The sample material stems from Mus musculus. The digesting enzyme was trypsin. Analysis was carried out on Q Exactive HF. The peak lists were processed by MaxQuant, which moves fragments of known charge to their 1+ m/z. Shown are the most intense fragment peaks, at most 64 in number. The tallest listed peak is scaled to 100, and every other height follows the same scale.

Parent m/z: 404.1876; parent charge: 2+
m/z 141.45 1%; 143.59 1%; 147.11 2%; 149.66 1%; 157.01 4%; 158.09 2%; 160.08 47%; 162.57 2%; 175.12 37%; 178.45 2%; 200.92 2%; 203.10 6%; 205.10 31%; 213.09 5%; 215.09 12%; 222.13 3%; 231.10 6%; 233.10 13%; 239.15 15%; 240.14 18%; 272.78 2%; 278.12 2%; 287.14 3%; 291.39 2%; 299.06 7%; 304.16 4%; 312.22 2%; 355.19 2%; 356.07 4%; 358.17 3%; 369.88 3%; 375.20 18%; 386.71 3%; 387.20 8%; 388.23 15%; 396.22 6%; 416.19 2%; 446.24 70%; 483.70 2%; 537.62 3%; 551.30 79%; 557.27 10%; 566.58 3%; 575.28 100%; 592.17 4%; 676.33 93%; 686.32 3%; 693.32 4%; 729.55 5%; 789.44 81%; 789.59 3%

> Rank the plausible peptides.
  MTEAAER: 99%

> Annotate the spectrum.
- 575.28: y5
- 676.33: y6
- 446.24: y4
- 175.12: y1
- 205.10: a2
- 375.20: y3
- 233.10: b2
- 215.09: b2-H2O
- 557.27: y5-H2O
- 231.10: internal TE
- 203.10: internal TE-CO
- 213.09: internal TE-H2O
- 304.16: y2
- 287.14: y2-NH3
- 358.17: y3-NH3
- 158.09: y1-NH3

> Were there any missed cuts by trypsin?
Missed sites: 0.

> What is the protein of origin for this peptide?
IgE-binding protein (Iap, P03975), residues 379 to 385; number of other genes with the same peptide: 1.

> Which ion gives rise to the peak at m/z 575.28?
The m/z 575.28 peak is y5, meaning the last 5 residues (EAAER), charge 1+.

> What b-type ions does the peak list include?
b2.